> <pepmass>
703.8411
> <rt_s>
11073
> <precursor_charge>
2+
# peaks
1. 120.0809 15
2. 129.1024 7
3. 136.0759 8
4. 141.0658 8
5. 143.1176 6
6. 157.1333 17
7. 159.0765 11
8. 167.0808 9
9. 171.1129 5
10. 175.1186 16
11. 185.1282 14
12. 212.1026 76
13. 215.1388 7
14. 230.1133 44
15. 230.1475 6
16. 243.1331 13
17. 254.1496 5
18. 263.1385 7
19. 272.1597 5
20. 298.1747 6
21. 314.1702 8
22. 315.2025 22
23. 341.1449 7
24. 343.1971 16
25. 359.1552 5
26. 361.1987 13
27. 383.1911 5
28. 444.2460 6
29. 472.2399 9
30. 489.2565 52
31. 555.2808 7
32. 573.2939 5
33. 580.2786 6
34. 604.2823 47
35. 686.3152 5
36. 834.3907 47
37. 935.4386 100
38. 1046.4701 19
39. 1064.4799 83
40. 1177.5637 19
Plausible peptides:
1. ASALETMVDGAWR - 99%
Mods: none
Elemental formula: C60H95N17O20S
Bond coverage: 9 of 12
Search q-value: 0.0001
Measured neutral mass: 1405.668 Da
Residues the ladder does not order: A1-S2, M7-V8, G10-A11
Matched peaks: b2-H2O at 141.07, internal AL-CO at 157.13, b2 at 159.08, y1 at 175.12, internal AL at 185.13, b3-H2O at 212.10, internal LE-CO at 215.14, b3 at 230.11, internal LE at 243.13, internal SAL-H2O at 254.15, internal SAL at 272.16, internal ALE at 314.17, a4 at 315.20, b4 at 343.20, y2 at 361.20, a5 at 444.25, b5 at 472.24, y4 at 489.26, b6-H2O at 555.28, y10-H2O++ at 580.28, y5 at 604.28, b7-H2O at 686.32, y7 at 834.39, y8 at 935.44, y9 at 1064.48, y10 at 1177.56

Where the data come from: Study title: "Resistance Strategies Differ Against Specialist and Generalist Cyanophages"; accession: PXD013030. Conditions of this sample: organism: Synechococcus; treatment: cyanophage infection. Peptides were produced with trypsin as the protease. Which instrument and fragmentation? Q Exactive and HCD.